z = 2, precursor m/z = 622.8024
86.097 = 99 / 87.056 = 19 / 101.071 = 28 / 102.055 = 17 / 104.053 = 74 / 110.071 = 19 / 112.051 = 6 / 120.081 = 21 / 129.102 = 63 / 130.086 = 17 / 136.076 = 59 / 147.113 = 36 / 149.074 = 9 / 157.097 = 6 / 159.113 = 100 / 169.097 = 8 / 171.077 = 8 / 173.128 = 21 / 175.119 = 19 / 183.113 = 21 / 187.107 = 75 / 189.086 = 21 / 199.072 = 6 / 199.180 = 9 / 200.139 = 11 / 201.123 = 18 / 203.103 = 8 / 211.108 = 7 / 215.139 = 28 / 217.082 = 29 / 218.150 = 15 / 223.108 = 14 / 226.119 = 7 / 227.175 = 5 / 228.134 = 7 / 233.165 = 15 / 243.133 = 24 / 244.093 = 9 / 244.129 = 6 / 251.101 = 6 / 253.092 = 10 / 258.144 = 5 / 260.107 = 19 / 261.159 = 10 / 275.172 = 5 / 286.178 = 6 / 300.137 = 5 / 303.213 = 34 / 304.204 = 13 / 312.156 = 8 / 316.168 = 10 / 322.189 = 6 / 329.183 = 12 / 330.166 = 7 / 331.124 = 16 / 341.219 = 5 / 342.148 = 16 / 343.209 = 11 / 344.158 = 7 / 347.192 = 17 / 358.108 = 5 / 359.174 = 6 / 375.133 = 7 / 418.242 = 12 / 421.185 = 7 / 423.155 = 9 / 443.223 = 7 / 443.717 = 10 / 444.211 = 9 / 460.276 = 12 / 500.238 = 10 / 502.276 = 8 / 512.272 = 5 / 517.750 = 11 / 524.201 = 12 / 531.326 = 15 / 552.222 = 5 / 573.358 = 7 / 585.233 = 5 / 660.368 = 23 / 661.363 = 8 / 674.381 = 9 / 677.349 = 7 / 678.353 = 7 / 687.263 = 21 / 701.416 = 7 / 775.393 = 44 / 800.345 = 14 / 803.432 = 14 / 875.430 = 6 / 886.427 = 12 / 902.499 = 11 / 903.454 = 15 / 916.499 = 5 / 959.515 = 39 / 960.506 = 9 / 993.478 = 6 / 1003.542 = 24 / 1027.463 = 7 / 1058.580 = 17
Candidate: [-17.0265]-QVMQDELDRK (high, 99%)
Modified residues: cyclisation to pyroglutamate on the N-terminus
Elemental formula: C51H85N15O19S
Monoisotopic mass: 1243.5867 Da
Precursor mass error: +2.9 ppm
Intensity explained: 35%
Backbone bonds with an ion: 8 of 9
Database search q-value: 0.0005
Precursor neutral mass: 1243.590 Da
Identified fragments: 147.11 = y1 +K, 303.21 = y2 +R, 418.24 = y3 +D, 531.33 = y4 +L, 660.37 = y5 +E, 775.39 = y6 +D, 903.45 = y7 +Q, 517.75 = y8 2+ +M, 211.11 = b2 +[-17.0265]-QV, 342.15 = b3 +M, 585.23 = b5 +QD, 129.10 = y1-H2O, 130.09 = y1-NH3, 886.43 = y7-NH3, 443.22 = y7-H2O 2+, 443.72 = y7-NH3 2+, 183.11 = a2, 359.17 = internal-VMQ, 375.13 = internal-MQD, 86.10 = immonium L/I, 101.07 = immonium Q, 102.06 = immonium E, 104.05 = immonium M

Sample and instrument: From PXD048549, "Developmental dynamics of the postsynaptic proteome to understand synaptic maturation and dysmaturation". The study covers Callithrix jacchus and Mus musculus. Digestion was done with trypsin. Data were collected with HCD fragmentation on Q Exactive HF-X.